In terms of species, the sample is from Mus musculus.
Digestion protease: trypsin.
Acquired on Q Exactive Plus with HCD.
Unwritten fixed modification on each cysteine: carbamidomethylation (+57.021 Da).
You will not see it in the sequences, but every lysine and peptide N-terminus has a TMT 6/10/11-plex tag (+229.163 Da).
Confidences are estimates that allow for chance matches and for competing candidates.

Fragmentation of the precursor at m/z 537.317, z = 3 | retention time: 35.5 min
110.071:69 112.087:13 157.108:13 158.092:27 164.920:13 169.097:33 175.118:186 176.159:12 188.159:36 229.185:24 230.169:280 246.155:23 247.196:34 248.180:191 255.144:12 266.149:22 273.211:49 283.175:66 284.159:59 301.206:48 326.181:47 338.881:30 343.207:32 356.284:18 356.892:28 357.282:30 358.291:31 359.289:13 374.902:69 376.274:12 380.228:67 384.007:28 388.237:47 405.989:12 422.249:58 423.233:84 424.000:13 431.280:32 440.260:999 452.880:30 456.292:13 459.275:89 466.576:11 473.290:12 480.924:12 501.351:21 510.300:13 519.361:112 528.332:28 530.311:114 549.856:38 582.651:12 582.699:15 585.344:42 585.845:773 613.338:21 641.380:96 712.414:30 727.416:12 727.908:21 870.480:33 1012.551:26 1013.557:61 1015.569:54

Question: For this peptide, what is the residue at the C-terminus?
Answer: Arginine, i.e. R.

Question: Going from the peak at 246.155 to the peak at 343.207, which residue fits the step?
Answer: Gap: 97.052 | Match: proline (P) | Residue mass: 97.053

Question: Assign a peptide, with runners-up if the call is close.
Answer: ASAAPAKDPPAR
Conf.: 99%
Not ruled out: nothing close

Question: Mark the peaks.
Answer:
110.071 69 n/a
112.087 13 Imm-R-NH3
157.108 13 y1-H2O
158.092 27 y1-NH3
164.920 13 n/a
169.097 33 internal-AP
175.118 186 y1
176.159 12 n/a
188.159 36 n/a
229.185 24 n/a
230.169 280 whole tag
246.155 23 y2
247.196 34 n/a
248.180 191 n/a
255.144 12 n/a
266.149 22 internal-PPA
273.211 49 a1
283.175 66 n/a
284.159 59 n/a
301.206 48 b1
326.181 47 y3-NH3
338.881 30 n/a
343.207 32 y3
356.284 18 n/a
356.892 28 n/a
357.282 30 n/a
358.291 31 n/a
359.289 13 n/a
374.902 69 n/a
376.274 12 n/a
380.228 67 n/a
384.007 28 n/a
388.237 47 b2
405.989 12 n/a
422.249 58 y4-H2O
423.233 84 y4-NH3
424.000 13 n/a
431.280 32 a3
440.260 999 y4
452.880 30 n/a
456.292 13 n/a
459.275 89 b3
466.576 11 n/a
473.290 12 internal-KD
480.924 12 n/a
501.351 21 n/a
510.300 13 n/a
519.361 112 n/a
528.332 28 b7++
530.311 114 b4
549.856 38 n/a
582.651 12 n/a
582.699 15 n/a
585.344 42 n/a
585.845 773 b8++
613.338 21 n/a
641.380 96 internal-PAKD
712.414 30 n/a
727.416 12 n/a
727.908 21 n/a
870.480 33 n/a
1012.551 26 n/a
1013.557 61 n/a
1015.569 54 n/a

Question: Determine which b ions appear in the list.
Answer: b1, b2, b3, b4, b7 and b8.

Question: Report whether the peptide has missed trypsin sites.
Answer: The missed-cleavage count is 1, with no cut after K7.

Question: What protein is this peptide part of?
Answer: Treacle protein (Tcof1, O08784), residues 223 to 234.

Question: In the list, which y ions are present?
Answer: y1, y2, y3 and y4.